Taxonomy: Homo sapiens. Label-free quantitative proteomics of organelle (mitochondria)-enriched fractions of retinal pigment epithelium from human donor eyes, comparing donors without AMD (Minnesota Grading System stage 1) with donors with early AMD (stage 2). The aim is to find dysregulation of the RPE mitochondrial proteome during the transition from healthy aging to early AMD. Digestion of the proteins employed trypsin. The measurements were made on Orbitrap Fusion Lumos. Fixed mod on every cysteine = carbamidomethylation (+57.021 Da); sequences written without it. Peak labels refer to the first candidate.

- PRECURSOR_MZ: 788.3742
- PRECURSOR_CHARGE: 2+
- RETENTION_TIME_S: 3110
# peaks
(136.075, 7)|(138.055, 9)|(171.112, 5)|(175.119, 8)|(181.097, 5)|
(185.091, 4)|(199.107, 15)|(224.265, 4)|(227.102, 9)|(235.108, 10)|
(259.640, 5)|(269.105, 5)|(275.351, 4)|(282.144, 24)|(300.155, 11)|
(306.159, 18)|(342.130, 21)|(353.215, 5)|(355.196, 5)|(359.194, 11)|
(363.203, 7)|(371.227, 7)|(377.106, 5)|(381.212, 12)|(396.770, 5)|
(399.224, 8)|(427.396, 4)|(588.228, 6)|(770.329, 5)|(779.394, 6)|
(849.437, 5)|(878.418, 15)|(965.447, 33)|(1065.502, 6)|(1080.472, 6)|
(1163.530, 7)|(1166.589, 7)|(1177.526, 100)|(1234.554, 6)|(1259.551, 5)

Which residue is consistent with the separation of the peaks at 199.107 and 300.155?
Taking the difference yields 101.048, in agreement with threonine (T), residue mass 101.048.

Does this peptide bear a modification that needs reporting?
No modifications to list.

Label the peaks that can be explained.
175.119 = y1 +R | 878.418 = y8 | 965.447 = y9 +S | 1080.472 = y10 +D | 1177.526 = y11 +P | 199.107 = b2 +TP | 300.155 = b3 +T | 399.224 = b4 +V | 181.097 = b2-H2O | 282.144 = b3-H2O | 381.212 = b4-H2O | 171.112 = a2 | 371.227 = a4 | 185.091 = internal SP | 136.075 = imm(Y)

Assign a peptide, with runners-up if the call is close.
TPTVPDSPGYMGPTR (0.99)

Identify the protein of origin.
Protein MTSS 2 (MTSS2, Q765P7), residues 595 to 609.

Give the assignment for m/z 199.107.
m/z 199.107 is identified as b2, representing the first 2 residues (TP), charge 1+.

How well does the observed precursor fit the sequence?
The computed m/z is 788.3772; the error is therefore -3.8 ppm.